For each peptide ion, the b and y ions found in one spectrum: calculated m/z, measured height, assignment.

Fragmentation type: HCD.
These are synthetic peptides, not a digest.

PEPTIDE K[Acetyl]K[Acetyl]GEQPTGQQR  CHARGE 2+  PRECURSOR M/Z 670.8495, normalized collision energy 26
686.358 100 = y6, 1000.481 79 = y9, 341.218 67 = b2, 655.341 45 = b5, 814.417 24 = y7
527.282 23 = b4, 488.258 14 = y4, 303.178 10 = y2, 398.240 9 = b3, 585.797 9 = y10^2
175.119 7 = y1, 943.459 7 = y8, 1170.586 6 = y10, 431.236 4 = y3, 589.305 4 = y5
853.441 3 = b7, 1038.521 3 = b9, 1166.580 2 = b10, 752.394 1 = b6, 910.463 1 = b8

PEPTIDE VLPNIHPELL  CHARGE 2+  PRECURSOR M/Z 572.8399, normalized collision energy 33
932.520 100 = y8, 466.764 33 = y8^2, 471.281 33 = y4, 213.160 32 = b2, 245.186 16 = y2
132.102 13 = y1, 608.340 10 = y5, 835.467 10 = y7, 721.424 5 = y6

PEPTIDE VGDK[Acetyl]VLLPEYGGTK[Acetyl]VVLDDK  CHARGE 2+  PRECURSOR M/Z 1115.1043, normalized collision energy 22
1462.742 100 = y13, 767.466 65 = b7, 654.382 21 = b6, 1575.826 15 = y14, 541.298 14 = b5
1688.911 11 = y15, 442.230 7 = b4, 1073.584 6 = y10, 490.251 5 = y4, 589.319 5 = y5
377.167 3 = y3, 1156.625 3 = b10, 1236.647 3 = y11, 1640.889 3 = b15, 262.140 2 = y2
688.388 2 = y6, 993.562 2 = b9, 1739.958 2 = b16, 1787.979 2 = y16, 979.546 1 = y17^2
1016.562 1 = y9

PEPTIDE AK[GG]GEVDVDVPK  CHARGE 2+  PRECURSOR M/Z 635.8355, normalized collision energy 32
957.489 100 = y9, 244.166 95 = y2, 714.342 24 = b6, 343.234 19 = y3, 314.182 18 = b2
600.317 17 = y10^2, 771.425 12 = y7, 928.437 11 = b8, 1027.505 11 = b9, 557.329 10 = y5
900.467 10 = y8, 458.261 9 = y4, 672.356 9 = y6, 147.113 7 = y1, 599.315 7 = b5
371.204 4 = b3, 813.410 4 = b7, 300.161 2 = b5^2

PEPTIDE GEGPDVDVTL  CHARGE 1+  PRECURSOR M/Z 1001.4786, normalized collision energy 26
769.336 100 = b8, 555.241 49 = b6, 670.268 45 = b7, 870.384 39 = b9, 815.415 26 = y8
758.393 12 = y7, 456.173 10 = b5, 233.150 2 = y2, 244.093 2 = b3, 546.313 2 = y5
187.071 1 = b2

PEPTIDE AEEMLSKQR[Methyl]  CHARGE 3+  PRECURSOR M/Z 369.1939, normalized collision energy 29
532.320 100 = y4, 645.404 59 = y5, 317.193 25 = y2, 445.288 24 = y3, 189.135 21 = y1
323.206 20 = y5^2, 388.726 20 = y6^2, 776.445 17 = y6, 201.087 16 = b2, 266.664 12 = y4^2
453.247 12 = y7^2, 517.769 10 = y8^2, 223.148 3 = y3^2, 330.130 3 = b3